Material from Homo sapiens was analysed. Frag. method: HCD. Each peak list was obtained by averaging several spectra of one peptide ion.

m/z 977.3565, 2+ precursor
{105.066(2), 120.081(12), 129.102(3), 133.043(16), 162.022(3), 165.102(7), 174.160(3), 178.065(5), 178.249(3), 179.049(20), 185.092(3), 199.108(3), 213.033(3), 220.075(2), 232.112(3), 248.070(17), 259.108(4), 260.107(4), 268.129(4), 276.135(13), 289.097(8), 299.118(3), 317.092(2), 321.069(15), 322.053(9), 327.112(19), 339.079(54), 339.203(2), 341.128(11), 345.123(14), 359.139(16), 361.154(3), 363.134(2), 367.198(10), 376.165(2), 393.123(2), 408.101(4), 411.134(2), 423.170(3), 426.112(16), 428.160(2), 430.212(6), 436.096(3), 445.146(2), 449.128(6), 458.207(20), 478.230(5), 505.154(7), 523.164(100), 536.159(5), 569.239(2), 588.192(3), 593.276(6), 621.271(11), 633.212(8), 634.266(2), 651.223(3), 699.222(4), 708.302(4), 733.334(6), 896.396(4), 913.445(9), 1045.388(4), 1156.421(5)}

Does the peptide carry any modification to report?
Yes. On the peptide: carbamidomethylation on C5, carbamidomethylation on C9, carbamidomethylation on C10, carbamidomethylation on C14 and carbamidomethylation on C15.

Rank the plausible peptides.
{"FQPTC(cam)VYSC(cam)C(cam)QPSC(cam)C(cam)": 0.99}

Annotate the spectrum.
{"F immonium": 120.081, "C(cam) immonium": 133.043, "y1": 179.049, "internal PS": 185.092, "internal PT": 199.108, "internal SC(cam)-CO": 220.075, "internal C(cam)V-CO": 232.112, "internal SC(cam)": 248.070, "b2-NH3": 259.108, "internal C(cam)V": 260.107, "b2": 276.135, "internal C(cam)Q": 289.097, "y2-H2O": 321.069, "internal PSC(cam)-H2O": 327.112, "y2": 339.079, "internal PTC(cam)-H2O": 341.128, "internal PSC(cam)": 345.123, "internal PTC(cam)": 359.139, "internal TC(cam)V": 361.154, "internal YSC(cam)-H2O": 393.123, "y3-H2O": 408.101, "internal YSC(cam)": 411.134, "internal C(cam)VY": 423.170, "y3": 426.112, "internal C(cam)C(cam)Q": 449.128, "internal PTC(cam)V": 458.207, "y4-H2O": 505.154, "y4": 523.164, "internal SC(cam)C(cam)Q": 536.159, "internal PTC(cam)VY": 621.271, "y5-H2O": 633.212, "b5": 634.266, "y5": 651.223, "internal PTC(cam)VYS": 708.302, "b6": 733.334, "b7": 896.396}